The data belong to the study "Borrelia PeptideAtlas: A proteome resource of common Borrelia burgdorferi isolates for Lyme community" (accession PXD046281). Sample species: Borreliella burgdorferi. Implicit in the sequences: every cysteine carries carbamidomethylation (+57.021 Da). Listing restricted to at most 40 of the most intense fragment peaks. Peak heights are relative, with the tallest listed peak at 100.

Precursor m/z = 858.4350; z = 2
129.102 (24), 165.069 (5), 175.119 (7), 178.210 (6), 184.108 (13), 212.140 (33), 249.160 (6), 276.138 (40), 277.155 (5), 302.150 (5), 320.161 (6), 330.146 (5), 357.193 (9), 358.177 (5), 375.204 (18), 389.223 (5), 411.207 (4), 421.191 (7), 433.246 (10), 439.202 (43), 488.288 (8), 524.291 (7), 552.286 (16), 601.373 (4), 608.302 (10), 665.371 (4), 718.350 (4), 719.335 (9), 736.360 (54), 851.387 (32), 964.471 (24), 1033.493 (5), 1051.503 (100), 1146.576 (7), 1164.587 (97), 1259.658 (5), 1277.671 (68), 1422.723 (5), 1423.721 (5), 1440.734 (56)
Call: M[Oxidation]KYILSIDQGTTSSR - 99%
Calculated mass: 1714.8560 Da
Precursor error: -0.3 ppm
Matched intensity: 89%
Measured neutral mass: 1714.855 Da
Order not shown by the fragments: M1-K2, G10-S14
Annotation:
1051.503 → y10
1164.587 → y11
1277.671 → y12
1440.734 → y13
736.360 → y7
439.202 → b3
276.138 → b2
212.140 → b2-CH4SO
851.387 → y8
964.471 → y9
375.204 → b3-CH4SO
552.286 → b4
608.302 → y6
433.246 → b7++
719.335 → y7-NH3
488.288 → b4-CH4SO
175.119 → y1
421.191 → b3-H2O
524.291 → a4
1146.576 → y11-H2O
249.160 → internal YI-CO
1033.493 → y10-H2O
277.155 → internal YI
1259.658 → y12-H2O
1423.721 → y13-NH3
1422.723 → y13-H2O
665.371 → b5
601.373 → b5-CH4SO
718.350 → y7-H2O
411.207 → a3